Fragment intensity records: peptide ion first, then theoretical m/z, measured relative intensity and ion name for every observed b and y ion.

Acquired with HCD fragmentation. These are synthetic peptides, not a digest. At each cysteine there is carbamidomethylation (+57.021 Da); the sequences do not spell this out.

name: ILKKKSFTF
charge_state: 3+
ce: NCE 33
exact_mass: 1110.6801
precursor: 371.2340
productMz: [166.086, 227.175, 242.186, 267.134, 443.263, 499.805, 629.329, 757.424, 885.519]
relInt: [1000, 41, 76, 92, 53, 46, 37, 122, 30]
label: ["y1", "b2", "b4²⁺", "y2", "y7²⁺", "y8²⁺", "y5", "y6", "y7"]

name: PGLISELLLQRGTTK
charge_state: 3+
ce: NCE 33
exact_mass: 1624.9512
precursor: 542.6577
productMz: [147.113, 155.081, 248.160, 268.166, 345.698, 349.208, 381.250, 402.240, 406.230, 458.782, 468.282, 515.324, 562.331, 579.846, 597.324, 610.872, 623.362, 679.904, 689.906, 690.389, 710.408, 736.446, 740.430, 764.956, 803.473, 823.492, 916.557, 1029.641, 1158.684, 1245.716, 1358.800]
relInt: [158, 692, 121, 624, 12, 18, 126, 68, 67, 110, 23, 171, 84, 107, 136, 9, 826, 679, 14, 257, 123, 323, 9, 1000, 355, 43, 187, 76, 34, 101, 9]
label: ["y1", "b2", "y2", "b3", "y6²⁺", "y3", "b4", "y7²⁺", "y4", "y8²⁺", "b5", "y9²⁺", "y5", "y10²⁺", "b6", "b11²⁺", "y11²⁺", "y12²⁺", "b13²⁺", "y6", "b7", "y13²⁺", "b14²⁺", "y14²⁺", "y7", "b8", "y8", "y9", "y10", "y11", "y12"]

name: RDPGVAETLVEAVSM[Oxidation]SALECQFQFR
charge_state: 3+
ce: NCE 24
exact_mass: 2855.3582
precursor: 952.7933
productMz: [175.119, 272.135, 322.187, 450.246, 470.248, 519.783, 525.278, 584.304, 597.314, 619.822, 669.357, 712.873, 725.358, 725.373, 760.337, 786.390, 826.405, 865.425, 885.404, 921.967, 939.489, 986.488, 1014.446, 1038.558, 1066.504, 1066.511, 1127.530, 1167.600, 1198.567, 1204.067, 1238.638, 1268.096, 1285.599, 1337.706, 1341.630, 1424.738, 1432.635, 1519.667]
relInt: [467, 172, 500, 621, 141, 257, 216, 574, 397, 900, 425, 115, 432, 432, 132, 161, 117, 178, 931, 240, 436, 361, 1000, 432, 167, 167, 916, 308, 541, 211, 319, 209, 441, 574, 149, 164, 197, 439]
label: ["y1", "b2", "y2", "y3", "b9²⁺", "b10²⁺", "b5", "b11²⁺", "y4", "b12²⁺", "b13²⁺", "b14²⁺", "b7", "y5", "y12²⁺", "b15²⁺", "b8", "b17²⁺", "y6", "b18²⁺", "b9", "b19²⁺", "y7", "b10", "b20²⁺", "y18²⁺", "y8", "b11", "y9", "b22²⁺", "b12", "b23²⁺", "y10", "b13", "b24²⁺", "b14", "y11", "y12"]